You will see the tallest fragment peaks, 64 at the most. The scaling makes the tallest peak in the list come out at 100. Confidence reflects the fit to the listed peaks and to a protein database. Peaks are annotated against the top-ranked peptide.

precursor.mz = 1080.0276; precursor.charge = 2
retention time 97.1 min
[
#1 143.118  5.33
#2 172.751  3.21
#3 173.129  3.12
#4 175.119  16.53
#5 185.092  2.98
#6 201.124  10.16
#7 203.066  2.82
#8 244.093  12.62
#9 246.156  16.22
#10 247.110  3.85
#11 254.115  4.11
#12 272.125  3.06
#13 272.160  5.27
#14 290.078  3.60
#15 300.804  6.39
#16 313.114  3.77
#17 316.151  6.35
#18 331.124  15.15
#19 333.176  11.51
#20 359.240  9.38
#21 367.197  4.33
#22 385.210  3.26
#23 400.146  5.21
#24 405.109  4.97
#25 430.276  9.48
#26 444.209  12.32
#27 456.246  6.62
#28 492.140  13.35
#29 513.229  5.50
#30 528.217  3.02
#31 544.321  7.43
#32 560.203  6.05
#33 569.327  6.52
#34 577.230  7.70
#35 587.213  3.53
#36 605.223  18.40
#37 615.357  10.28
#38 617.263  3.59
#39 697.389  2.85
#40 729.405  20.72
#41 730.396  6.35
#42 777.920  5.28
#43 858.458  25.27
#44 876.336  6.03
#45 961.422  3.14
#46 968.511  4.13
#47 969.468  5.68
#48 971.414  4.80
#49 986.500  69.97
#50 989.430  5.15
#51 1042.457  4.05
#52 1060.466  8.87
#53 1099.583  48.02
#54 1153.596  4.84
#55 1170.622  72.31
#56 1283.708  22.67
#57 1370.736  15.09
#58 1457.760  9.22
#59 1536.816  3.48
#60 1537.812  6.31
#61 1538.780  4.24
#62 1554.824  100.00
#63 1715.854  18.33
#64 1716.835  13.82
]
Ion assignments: y1 +R (175.119) | y2 +A (246.156) | y3 +L (359.240) | y4 +A (430.276) | y5 +N (544.321) | y6 +A (615.357) | y7 +N (729.405) | y9 +QE (986.500) | y10 +I (1099.583) | y11 +A (1170.622) | y12 +L (1283.708) | y13 +S (1370.736) | y14 +S (1457.760) | y15 +P (1554.824) | y15(2+) (777.920) | b2 +IS (201.124) | b3 +D (316.151) | b5 +Q[+0.9840]C[+57.0215] (605.223) | b8 +PSS (876.336) | b9 +L (989.430) | b10 +A (1060.466) | y9-NH3 (969.468) | y11-NH3 (1153.596) | y15-H2O (1536.816) | y15-NH3 (1537.812) | b5-H2O (587.213) | b9-H2O (971.414) | b10-H2O (1042.457) | a2 (173.129) | a5 (577.230) | internal PS (185.092) | internal SD (203.066) | internal EN (244.093) | internal PSS-H2O (254.115) | internal PSS (272.125) | internal SLA (272.160) | internal Q[+0.9840]C[+57.0215] (290.078) | internal PSSL (385.210) | internal DQ[+0.9840]C[+57.0215] (405.109) | internal PSSLA (456.246) | internal SDQ[+0.9840]C[+57.0215] (492.140) | internal PSSLAI (569.327)
Call: ISDQ[+0.9840]C[+57.0215]PSSLAIQENANALAR (confident, 99%)
Theoretical neutral mass: 2158.0324 Da
Mass error: +3.8 ppm
Bonds covered: 16 of 19
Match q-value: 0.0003
Protein match: Fructose-bisphosphate aldolase B (Aldob, P00884)
Location: 154-173
Precursor neutral mass: 2158.041 Da
Residues whose order the peaks leave open: I1-S2, Q4-C5, Q12-E13

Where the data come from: Biological source: Rattus norvegicus. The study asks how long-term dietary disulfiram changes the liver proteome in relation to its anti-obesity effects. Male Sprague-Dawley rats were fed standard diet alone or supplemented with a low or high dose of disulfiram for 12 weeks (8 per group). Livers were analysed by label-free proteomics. Sample details: strain: Sprague-Dawley; material: liver; treatment: disulfiram; dose: 100 mg/kg body weight; medium: standard diet; time: 12 weeks. The peptides come from proteins digested with trypsin. Instrument = Q Exactive; fragmentation = HCD.